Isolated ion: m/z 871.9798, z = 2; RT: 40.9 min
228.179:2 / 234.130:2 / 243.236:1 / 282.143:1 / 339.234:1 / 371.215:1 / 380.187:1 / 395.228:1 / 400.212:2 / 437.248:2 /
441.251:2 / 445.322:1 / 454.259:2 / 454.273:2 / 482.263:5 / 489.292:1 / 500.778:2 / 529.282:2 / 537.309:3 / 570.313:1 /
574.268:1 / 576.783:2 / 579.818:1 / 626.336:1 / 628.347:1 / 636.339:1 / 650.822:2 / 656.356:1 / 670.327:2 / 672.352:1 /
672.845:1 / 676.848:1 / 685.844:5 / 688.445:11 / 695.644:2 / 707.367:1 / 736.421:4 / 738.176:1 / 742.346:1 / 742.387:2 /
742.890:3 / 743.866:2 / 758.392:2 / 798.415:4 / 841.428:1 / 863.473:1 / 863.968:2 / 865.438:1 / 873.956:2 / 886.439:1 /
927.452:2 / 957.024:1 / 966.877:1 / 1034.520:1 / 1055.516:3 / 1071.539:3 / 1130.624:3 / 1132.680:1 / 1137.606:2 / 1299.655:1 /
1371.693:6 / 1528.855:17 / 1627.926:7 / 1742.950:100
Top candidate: DVGPLMGKEQPFAILK 0.99
Mods: none | Chemical formula: C80H131N19O22S | Calculated monoisotopic mass: 1741.9437 Da | Mass error: +0.8 ppm | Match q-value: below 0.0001 | Source protein: 30S ribosomal protein S1 (CCNA_03702, A0A0H3CCW5) | Position in protein: 153-168 | Stretches of unproven order: P4-L5, M6-G7, L15-K16
Fragment annotation: 482.263 [b5] | 576.783 [b11++] | 670.327 [b7] | 676.848 [b13-H2O++] | 685.844 [b13++] | 688.445 [y6] | 736.421 [y13++] | 742.387 [b14++] | 742.890 [b14++ M+1] | 798.415 [b8] | 863.473 [precursor-NH3++] | 863.968 [precursor-NH3++ M+1] | 927.452 [b9] | 1055.516 [b10] | 1299.655 [b12] | 1528.855 [y14] | 1627.926 [y15] | 1742.950 [precursor]

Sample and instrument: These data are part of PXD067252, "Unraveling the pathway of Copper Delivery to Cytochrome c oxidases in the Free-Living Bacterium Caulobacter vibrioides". Sample from Caulobacter vibrioides NA1000. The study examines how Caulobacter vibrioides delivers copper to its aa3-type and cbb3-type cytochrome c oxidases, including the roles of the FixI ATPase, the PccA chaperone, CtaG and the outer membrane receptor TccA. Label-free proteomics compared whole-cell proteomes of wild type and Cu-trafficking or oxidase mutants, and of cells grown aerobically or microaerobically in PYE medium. Digestion protease: trypsin. These spectra were measured on timsTOF Pro.